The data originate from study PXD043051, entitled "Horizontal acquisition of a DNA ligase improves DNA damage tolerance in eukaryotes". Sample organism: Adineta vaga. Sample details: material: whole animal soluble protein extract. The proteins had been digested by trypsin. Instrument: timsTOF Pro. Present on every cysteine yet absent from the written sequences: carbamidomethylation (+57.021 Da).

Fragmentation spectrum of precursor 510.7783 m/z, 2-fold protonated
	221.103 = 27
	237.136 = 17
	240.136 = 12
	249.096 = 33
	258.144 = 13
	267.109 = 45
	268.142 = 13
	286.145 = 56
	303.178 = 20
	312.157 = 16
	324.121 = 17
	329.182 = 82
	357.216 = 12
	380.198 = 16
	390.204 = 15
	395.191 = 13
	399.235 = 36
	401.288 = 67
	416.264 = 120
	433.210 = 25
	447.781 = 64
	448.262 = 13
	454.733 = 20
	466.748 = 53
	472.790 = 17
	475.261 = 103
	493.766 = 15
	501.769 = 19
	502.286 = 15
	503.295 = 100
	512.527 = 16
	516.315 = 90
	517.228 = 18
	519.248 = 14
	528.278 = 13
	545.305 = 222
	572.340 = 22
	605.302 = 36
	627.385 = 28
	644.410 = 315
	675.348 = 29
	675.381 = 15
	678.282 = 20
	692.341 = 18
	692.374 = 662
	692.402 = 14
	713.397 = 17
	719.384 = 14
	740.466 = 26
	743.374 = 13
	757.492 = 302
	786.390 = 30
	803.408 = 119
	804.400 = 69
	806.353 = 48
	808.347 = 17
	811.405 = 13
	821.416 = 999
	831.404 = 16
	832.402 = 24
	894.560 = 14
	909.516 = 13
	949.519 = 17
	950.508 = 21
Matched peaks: 240.14 -> int KE-H2O, 258.14 -> int KE, 303.18 -> y2, 312.16 -> b3-NH3, 329.18 -> b3, 390.20 -> int FEL, 399.24 -> y3-NH3, 416.26 -> y3, 466.75 -> y7-NH3^2, 475.26 -> y7^2, 501.77 -> p-H2O^2, 519.25 -> int EFEL, 528.28 -> y4-NH3, 545.31 -> y4, 675.35 -> y5-NH3, 692.37 -> y5, 803.41 -> y6-H2O, 821.42 -> y6, 949.52 -> y7
Candidate peptides:
1) AKEFELQR: 99%
Elemental formula: C45H73N13O14 | Error: +2.0 ppm | Cleavages seen: 6 of 7 | Precursor neutral mass: 1019.542 Da